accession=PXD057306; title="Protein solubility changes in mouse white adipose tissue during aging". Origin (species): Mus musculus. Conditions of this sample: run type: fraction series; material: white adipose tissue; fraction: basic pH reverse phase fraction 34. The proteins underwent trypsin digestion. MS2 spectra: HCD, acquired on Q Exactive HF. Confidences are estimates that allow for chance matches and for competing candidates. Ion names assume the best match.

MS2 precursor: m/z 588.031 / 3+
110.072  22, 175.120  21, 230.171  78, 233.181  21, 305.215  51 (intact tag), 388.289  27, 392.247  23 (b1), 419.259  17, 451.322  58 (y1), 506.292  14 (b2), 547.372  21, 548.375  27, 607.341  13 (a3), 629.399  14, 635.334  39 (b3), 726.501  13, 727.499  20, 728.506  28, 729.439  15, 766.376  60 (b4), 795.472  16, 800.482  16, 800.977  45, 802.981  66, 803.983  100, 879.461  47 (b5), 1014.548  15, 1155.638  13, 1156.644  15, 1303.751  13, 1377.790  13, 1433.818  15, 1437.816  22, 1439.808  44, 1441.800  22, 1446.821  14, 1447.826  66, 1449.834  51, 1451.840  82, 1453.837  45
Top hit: [TMTpro]-SNEMIK[TMTpro]K[TMTpro]
Confidence: firm
Chemical formula: C59[13C]21H139N13[15N]6O21S
Calculated mass: 1761.0640 Da
Backbone bonds with an ion: 6 of 6
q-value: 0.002
Neutral mass: 1761.071 Da
Stretches of unproven order: none